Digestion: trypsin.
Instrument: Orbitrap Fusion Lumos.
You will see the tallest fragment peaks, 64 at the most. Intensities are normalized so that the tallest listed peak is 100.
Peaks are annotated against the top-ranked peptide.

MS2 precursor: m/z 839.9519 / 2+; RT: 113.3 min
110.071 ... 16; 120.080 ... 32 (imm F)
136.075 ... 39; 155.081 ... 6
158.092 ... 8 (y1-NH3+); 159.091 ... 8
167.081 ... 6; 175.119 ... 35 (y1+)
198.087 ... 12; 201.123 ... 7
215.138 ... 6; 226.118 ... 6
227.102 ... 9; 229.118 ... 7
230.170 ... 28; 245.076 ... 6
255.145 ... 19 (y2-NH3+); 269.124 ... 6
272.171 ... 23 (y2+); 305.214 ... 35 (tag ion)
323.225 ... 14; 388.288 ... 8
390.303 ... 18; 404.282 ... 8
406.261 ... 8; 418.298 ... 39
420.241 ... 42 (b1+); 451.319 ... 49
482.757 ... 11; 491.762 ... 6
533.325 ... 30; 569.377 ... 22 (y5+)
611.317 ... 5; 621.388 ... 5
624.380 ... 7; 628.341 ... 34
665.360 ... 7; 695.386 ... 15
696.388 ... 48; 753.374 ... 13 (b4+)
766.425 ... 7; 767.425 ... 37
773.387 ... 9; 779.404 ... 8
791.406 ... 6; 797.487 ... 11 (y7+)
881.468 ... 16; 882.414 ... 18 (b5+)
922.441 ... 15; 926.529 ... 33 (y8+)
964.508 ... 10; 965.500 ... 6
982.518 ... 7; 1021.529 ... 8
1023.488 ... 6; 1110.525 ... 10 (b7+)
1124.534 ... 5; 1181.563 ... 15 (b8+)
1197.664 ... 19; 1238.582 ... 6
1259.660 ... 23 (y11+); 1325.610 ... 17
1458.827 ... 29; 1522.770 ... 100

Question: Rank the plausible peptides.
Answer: (+304.21)-DFADEVEAIIPR
Assignment confidence: secure, 99%
Other candidates: none found
Likely also present: (+304.21)-DLYANTVLSGGTTMYPGIADR [z=3] - 533.325 [b2+] | 628.341 [y6+] | 696.388 [b3+] | 767.425 [b4+] | 791.406 [y7+] | 881.468 [b5+] | 922.441 [y8+] | 982.518 [b6+] | 1023.488 [y9+] | 1124.534 [y10+] | 1238.582 [y12+] | 1325.610 [y13+]